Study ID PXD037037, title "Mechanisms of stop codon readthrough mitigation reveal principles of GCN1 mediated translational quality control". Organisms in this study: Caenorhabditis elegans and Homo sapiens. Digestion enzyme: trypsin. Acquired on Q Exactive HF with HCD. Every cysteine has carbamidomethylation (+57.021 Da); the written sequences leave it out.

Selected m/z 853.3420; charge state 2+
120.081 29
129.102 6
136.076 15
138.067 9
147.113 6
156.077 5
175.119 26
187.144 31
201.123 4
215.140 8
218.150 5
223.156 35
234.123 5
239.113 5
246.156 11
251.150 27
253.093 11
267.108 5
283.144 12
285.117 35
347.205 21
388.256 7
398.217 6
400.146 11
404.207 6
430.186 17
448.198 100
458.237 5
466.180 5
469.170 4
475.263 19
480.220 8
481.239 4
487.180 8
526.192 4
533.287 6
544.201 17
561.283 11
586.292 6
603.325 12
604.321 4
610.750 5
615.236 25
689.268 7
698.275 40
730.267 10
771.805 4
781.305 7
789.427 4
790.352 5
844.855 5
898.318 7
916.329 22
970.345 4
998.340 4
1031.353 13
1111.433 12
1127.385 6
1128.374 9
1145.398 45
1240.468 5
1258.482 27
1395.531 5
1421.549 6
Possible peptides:
* YFHINDGEDAGSDHE (99%)
Calculated mass: 1704.6652 Da
Precursor error: +2.5 ppm
Intensity explained: 71%
Cleavages seen: 12 of 14
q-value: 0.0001
Species: Caenorhabditis elegans
Interpreted peaks: Imm-F 120.08, Imm-Y 136.08, int. HI-28 223.16, int. HI 251.15, int. DH 253.09, y2-18 267.11, a2 283.14, y2 285.12, int. FHI 398.22, y3 400.15, b3-18 430.19, b3 448.20, y4-18 469.17, int. HIND 480.22, y4 487.18, y5-18 526.19, a4 533.29, y5 544.20, b4 561.28, y6 615.24, y13-18(2+) 689.27, y13(2+) 698.28, y7 730.27, y14(2+) 771.81, b6 790.35, y9-18 898.32, y9 916.33, y10 1031.35, y11-18 1127.39, y11-17 1128.37, y11 1145.40, y12-18 1240.47, y12 1258.48, y13 1395.53, b13 1421.55